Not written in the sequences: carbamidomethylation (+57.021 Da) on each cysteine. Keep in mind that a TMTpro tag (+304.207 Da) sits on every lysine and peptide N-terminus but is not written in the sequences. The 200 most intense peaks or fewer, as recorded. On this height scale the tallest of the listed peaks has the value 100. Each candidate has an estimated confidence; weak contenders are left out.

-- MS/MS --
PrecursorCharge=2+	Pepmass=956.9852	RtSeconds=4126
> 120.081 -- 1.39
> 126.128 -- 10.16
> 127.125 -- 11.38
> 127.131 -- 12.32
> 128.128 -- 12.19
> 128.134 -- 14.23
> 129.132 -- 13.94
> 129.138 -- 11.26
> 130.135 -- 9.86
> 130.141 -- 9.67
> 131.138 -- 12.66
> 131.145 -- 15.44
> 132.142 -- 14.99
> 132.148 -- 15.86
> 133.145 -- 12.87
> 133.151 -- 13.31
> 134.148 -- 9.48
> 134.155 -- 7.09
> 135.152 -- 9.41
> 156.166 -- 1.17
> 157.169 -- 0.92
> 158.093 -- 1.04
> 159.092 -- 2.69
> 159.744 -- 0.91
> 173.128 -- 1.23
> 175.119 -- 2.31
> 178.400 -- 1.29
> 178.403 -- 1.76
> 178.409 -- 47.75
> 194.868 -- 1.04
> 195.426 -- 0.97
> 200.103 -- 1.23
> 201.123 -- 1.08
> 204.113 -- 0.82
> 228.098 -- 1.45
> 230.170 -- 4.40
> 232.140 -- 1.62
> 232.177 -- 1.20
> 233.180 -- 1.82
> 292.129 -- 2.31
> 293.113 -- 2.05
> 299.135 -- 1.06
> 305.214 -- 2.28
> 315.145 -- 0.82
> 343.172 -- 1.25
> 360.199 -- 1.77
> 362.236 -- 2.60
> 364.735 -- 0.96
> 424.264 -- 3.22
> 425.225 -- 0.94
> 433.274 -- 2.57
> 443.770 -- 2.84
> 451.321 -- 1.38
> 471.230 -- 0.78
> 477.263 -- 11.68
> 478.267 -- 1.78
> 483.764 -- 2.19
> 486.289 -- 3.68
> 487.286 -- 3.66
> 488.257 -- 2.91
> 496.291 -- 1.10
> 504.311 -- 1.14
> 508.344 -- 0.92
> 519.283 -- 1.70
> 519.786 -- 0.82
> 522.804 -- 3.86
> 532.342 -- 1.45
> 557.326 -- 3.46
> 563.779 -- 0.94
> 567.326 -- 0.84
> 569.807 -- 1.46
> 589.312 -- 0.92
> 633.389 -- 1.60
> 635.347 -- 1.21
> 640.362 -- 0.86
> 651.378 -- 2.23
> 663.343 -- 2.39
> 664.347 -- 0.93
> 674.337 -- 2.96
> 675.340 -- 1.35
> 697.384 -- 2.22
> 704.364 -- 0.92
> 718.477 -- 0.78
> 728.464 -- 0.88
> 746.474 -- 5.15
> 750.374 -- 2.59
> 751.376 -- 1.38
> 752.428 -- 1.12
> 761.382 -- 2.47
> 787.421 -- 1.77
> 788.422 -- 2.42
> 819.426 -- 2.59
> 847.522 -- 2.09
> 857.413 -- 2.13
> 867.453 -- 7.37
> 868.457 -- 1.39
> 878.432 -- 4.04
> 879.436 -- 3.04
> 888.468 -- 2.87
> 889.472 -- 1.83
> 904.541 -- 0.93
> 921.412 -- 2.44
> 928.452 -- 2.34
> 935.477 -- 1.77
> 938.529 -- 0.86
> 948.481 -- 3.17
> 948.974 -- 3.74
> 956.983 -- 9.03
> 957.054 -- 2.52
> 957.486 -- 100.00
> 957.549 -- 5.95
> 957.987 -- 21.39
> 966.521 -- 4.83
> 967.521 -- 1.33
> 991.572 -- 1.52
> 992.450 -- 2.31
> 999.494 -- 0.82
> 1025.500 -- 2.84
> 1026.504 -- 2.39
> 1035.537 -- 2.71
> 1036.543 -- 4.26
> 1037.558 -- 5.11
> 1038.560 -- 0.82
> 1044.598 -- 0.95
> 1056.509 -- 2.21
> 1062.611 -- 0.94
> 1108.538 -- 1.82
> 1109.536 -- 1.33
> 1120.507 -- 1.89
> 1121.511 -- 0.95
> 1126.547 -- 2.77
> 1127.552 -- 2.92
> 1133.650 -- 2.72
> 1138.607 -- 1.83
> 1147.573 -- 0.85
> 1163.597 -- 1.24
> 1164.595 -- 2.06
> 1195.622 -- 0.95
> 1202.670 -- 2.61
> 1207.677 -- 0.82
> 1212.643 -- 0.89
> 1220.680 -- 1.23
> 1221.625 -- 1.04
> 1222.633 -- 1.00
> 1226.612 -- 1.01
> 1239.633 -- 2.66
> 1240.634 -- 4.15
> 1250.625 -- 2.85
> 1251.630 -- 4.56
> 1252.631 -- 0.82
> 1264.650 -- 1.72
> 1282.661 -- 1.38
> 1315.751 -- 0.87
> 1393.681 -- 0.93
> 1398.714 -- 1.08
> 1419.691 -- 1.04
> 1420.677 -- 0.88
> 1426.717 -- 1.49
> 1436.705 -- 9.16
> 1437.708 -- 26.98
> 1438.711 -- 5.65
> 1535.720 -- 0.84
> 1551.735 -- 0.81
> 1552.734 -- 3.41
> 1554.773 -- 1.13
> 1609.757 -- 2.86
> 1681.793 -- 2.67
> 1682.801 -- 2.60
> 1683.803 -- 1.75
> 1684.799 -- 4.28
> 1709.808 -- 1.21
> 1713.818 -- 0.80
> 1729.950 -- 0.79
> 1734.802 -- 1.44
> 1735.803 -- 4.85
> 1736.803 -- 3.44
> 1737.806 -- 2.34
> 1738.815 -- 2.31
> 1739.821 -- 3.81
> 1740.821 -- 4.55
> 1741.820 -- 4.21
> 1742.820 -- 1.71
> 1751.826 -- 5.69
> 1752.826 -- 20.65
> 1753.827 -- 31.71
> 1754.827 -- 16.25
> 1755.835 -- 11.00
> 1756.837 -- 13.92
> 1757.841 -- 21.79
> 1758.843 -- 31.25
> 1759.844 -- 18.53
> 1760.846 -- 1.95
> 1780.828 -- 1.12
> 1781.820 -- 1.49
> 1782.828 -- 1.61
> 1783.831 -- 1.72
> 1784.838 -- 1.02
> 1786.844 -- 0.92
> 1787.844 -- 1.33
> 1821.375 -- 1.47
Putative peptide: GDWSQFTLWQQGR
Match probability: 0.99
Close rivals: none
Modifications: only the fixed ones | Elemental formula: C81[13C]7H126N22[15N]2O24 | Calculated mass: 1911.9552 Da | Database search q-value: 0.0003 | Neutral mass: 1911.956 Da
Peak assignments: F immonium = 120.081, tag reporter = 126.128, tag reporter = 127.125, tag reporter = 127.131, tag reporter = 128.128, tag reporter = 128.134, tag reporter = 129.132, tag reporter = 129.138, tag reporter = 130.135, tag reporter = 130.141, tag reporter = 131.138, tag reporter = 131.145, tag reporter = 132.142, tag reporter = 132.148, tag reporter = 133.145, tag reporter = 133.151, tag reporter = 134.148, tag reporter = 134.155, tag reporter = 135.152, y1-17 = 158.093, W immonium = 159.092, y1 = 175.119, y2 = 232.140, cleaved tag = 305.214, y3-17 = 343.172, y3 = 360.199, b1 = 362.236, y4-17 = 471.230, b2 = 477.263, b2 M+1 = 478.267, y4 = 488.257, a3 = 635.347, b3 = 663.343, b3 M+1 = 664.347, y5 = 674.337, y5 M+1 = 675.340, b4 = 750.374, b4 M+1 = 751.376, y6 = 787.421, b5 = 878.432, b5 M+1 = 879.436, y7 = 888.468, y7 M+1 = 889.472, parent^2 = 956.983, b6 = 1025.500, b6 M+1 = 1026.504, y8 = 1035.537, b7-18 = 1108.538, b7-18 M+1 = 1109.536, b7 = 1126.547, b7 M+1 = 1127.552, y9 = 1163.597, b8-18 = 1221.625, b8-18 M+1 = 1222.633, b8 = 1239.633, y10 = 1250.625, y11-17 = 1419.691, y11 = 1436.705, y12 = 1551.735

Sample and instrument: Source species: Homo sapiens. Sample conditions: strain: HCT116; material: cell lysate; extract: soluble fraction after 48-58 °C heat gradient; multiplexed treatments: water control, O-acetyl-ADP-ribose, ADP-ribose, nicotinamide, NAD, AMP (1 mM each). Proteolysis: trypsin. These are HCD spectra acquired on Orbitrap Fusion Lumos.